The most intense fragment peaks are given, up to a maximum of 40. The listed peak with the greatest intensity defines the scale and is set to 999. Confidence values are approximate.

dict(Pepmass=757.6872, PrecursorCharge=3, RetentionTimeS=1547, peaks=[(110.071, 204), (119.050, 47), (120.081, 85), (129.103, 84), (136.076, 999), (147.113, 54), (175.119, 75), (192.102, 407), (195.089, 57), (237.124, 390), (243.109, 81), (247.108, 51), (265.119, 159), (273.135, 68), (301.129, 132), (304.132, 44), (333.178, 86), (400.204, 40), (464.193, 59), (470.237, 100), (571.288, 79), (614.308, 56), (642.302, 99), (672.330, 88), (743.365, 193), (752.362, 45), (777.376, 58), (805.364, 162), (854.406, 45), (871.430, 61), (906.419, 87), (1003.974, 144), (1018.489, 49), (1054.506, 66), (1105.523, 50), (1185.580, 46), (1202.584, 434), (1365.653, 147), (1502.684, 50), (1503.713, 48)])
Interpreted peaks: 110.07 imm H; 120.08 imm F; 129.10 y1-H2O; 136.08 imm Y; 147.11 y1; 195.09 internal HG; 237.12 a2; 243.11 internal GGQ; 247.11 b2-H2O; 265.12 b2; 273.14 internal YH-CO; 301.13 internal YH; 304.13 b3-H2O; 333.18 y3; 464.19 internal YHY; 470.24 y4; 571.29 y5; 672.33 y6; 743.37 y7; 854.41 y8-NH3; 871.43 y8; 906.42 b8; 1003.97 y18(2+); 1018.49 y9; 1054.51 y19(2+); 1105.52 y10; 1202.58 y11; 1365.65 y12; 1502.68 y13
Suggested sequence: YTGGQVYHYPSFQATTHGEK
Assignment confidence: 99%
Modifications: none
Chemical formula: C103H143N27O32
Monoisotopic mass: 2270.0392 Da
Precursor error: +0.2 ppm
Cleavages seen: 14 of 19
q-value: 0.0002
Residues whose order the peaks leave open: G3-Y7, G18-E19

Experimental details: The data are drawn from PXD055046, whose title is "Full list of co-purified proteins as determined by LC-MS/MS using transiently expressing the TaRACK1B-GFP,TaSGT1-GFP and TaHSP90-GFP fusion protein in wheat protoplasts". Organism(s): Triticum aestivum. GFP-tagged wheat proteins TaRACK1B, TaSGT1 and TaHSP90 were transiently expressed in wheat protoplasts and immunoprecipitated to identify their co-purifying interacting proteins by LC-MS/MS. Each run holds the pull-down of one bait protein. Sample conditions: material: protoplasts; genotype: transient expression of TaSGT1-GFP; treatment: bait TaSGT1-GFP; time: 16 h after transfection; extract: immunoprecipitation eluate. Protease used: trypsin. Spectra were acquired by HCD fragmentation.